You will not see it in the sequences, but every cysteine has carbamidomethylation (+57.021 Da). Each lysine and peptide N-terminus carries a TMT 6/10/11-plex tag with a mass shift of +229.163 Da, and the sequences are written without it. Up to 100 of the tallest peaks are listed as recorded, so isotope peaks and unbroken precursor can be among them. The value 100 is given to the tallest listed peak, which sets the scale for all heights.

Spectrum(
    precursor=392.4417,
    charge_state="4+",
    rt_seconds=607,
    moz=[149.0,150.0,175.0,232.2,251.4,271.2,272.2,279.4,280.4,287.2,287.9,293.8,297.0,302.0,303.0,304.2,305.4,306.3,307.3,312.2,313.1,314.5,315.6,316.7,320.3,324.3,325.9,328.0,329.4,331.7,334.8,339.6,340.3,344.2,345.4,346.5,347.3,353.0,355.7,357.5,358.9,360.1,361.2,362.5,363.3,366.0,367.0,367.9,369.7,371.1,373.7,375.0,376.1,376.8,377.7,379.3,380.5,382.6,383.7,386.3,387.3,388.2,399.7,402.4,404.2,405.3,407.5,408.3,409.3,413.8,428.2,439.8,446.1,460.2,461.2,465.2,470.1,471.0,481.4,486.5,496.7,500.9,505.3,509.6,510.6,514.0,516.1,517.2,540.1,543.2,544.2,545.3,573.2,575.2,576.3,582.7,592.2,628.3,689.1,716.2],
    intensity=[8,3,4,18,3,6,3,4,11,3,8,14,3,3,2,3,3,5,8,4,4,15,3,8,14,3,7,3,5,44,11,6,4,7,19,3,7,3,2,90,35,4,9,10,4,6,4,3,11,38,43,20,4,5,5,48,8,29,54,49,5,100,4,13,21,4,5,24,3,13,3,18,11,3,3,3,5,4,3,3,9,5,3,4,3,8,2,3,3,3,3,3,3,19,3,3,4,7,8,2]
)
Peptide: DTENHISHGDGR 0.99
Modified residues: only the fixed ones
Monoisotopic mass: 1565.7385 Da
Error: -0.5 ppm
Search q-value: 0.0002
Protein: MAP/microtubule affinity-regulating kinase 3 (Mark3, Q03141)
Protein positions: 14-25
Neutral mass: 1565.738 Da
Annotation:
prec-H2O 4+ 388.2
y9 3+ 331.7
y7 2+ 371.1
y4 404.2
b3 575.2
b1 or b4 2+ 345.4
y8 2+ 439.8
y2 232.2
y6 2+ 314.5
y8 3+ 293.8
b5 2+ 413.8
b10 3+ or b2 446.1
y9 2+ 496.7
b7 2+ 514.0
y6 628.3
y4 M+1 405.3
b3 M+1 576.3

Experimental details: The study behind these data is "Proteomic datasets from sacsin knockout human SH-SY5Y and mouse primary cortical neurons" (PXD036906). Material from Mus musculus was analysed. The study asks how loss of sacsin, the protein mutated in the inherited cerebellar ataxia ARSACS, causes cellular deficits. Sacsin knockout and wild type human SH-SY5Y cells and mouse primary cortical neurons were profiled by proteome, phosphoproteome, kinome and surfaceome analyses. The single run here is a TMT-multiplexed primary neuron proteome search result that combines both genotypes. Cleaved with trypsin. Fragmentation used: CID. Low-resolution MS/MS; allow 0.5 m/z on fragment masses.